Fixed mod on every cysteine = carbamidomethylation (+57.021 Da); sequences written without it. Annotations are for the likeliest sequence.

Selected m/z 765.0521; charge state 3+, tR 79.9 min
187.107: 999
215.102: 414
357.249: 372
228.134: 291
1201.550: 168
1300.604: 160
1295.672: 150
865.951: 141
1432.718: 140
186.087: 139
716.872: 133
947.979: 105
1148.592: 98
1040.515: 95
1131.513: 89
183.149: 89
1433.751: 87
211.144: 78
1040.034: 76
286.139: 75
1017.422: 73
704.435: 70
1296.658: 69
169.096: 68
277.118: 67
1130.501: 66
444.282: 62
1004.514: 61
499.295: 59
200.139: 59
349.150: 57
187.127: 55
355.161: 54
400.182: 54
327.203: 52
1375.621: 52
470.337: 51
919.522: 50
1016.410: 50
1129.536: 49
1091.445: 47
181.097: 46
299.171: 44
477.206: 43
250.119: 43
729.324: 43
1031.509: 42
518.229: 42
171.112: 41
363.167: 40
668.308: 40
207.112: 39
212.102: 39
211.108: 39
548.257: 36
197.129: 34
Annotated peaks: 171.112 (internal VA) | 183.149 (internal LP-28) | 186.087 (internal AN) | 187.107 (a2) | 200.139 (internal QV-28) | 211.144 (internal LP) | 215.102 (b2) | 228.134 (internal QV) | 286.139 (b3) | 299.171 (internal AQV) | 349.150 (internal ANY) | 357.249 (y3) | 363.167 (internal YAQ) | 400.182 (b4) | 470.337 (y4) | 477.206 (internal NYAQ) | 704.435 (y6) | 716.872 (y12^2) | 865.951 (y15^2) | 1004.514 (y17^2) | 1031.509 (y18-17^2) | 1040.034 (y18^2) | 1148.592 (y10) | 1295.672 (y11) | 1432.718 (y12)
Suggested sequence: DVANYAQVHFCANVFSLPLK, almost certain
Calculated monoisotopic mass: 2292.1361 Da
Cleavages seen: 10 of 19
Protein match: linoleate 8R-lipoxygenase (ASPBRDRAFT_127895, A0A1L9UH05)
Observed mass: 2292.134 Da
Order taken from the database: D1-V2, A6-V8, C11-V14, F15-S16, P18-K20

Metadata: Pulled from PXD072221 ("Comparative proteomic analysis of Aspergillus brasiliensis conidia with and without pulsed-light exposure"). Source organism: Aspergillus brasiliensis CBS 101740. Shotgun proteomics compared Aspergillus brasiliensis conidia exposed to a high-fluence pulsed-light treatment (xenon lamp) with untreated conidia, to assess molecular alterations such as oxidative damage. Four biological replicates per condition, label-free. Sample conditions: strain: CBS 101740; material: conidia; treatment: untreated control; dose: 0 J/cm2. The peptides result from digestion with trypsin. Data acquired on Q Exactive HF.